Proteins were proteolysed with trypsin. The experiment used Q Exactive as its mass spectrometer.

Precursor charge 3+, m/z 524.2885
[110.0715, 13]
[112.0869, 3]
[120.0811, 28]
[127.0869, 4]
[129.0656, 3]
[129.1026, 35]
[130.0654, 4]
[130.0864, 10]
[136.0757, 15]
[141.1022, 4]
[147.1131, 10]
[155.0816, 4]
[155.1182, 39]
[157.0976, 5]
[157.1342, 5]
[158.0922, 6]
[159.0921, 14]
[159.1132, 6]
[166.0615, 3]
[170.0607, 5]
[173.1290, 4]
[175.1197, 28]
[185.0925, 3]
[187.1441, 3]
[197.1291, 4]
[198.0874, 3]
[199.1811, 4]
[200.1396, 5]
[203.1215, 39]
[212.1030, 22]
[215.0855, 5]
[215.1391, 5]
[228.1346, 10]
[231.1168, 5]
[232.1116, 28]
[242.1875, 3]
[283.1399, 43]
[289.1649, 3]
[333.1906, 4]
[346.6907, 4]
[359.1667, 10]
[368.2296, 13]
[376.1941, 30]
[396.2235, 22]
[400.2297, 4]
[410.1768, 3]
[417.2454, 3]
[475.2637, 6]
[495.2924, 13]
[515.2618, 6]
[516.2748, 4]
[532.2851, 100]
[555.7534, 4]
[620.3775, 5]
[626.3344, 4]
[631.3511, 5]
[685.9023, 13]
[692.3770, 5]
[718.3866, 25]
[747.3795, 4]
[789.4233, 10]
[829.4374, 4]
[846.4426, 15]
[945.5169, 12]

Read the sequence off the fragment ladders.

Charge 3+ and m/z 524.2885 put the neutral mass of the precursor at 1569.844 Da.

y ions in order from the C-terminus, measured from water plus a proton (19.018):
y1 175.1197: +156.1019 = R
y(n) 289.1649: +114.0452 = possibly N, or G + G
y(n) 376.1941: +87.0292 = S
y(n) 475.2637: +99.0696 = V
y(n) 532.2851: +57.0214 = G
y(n) 631.3511: +99.0660 = V
y(n) 718.3866: +87.0355 = S
y(n) 846.4426: +128.0560 = Q
y(n) 945.5169: +99.0743 = V
The whole peptide (MH+) lies 625.33 above the last y ion, matching an unread stretch

b series read N-terminus first; origin at a proton (1.007):
b2 231.1168: +230.1095 = maybe E + T, or M + V; order not shown
b(n) 626.3344: +395.2176 = an unread stretch

These steps get as far as (230.1095 Da)(395.2176 Da)VQSVGVS(114.0452 Da)R, leaving the gaps open.

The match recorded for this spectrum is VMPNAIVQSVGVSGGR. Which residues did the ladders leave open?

230.1095 = VM (calculated 230.109)
395.2176 = PNAI (calculated 395.217)
114.0452 = GG (calculated 114.043)
Its calculated mass is 1569.830 Da, and the precursor gives 1569.844.

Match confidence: high, 99%
Annotation: y1 (175.1197) | y3 (289.1649) | y4 (376.1941) | y5 (475.2637) | y6 (532.2851) | y7 (631.3511) | y8 (718.3866) | y9 (846.4426) | y10 (945.5169) | b2 (231.1168) | b6 (626.3344) | y1-NH3 (158.0922) | y4-NH3 (359.1667) | y6-NH3 (515.2618) | a2 (203.1215) | int. PNA (283.1399) | int. PNAI (396.2235) | int. PNAIV (495.2924) | imm. R-NH3 (112.0869)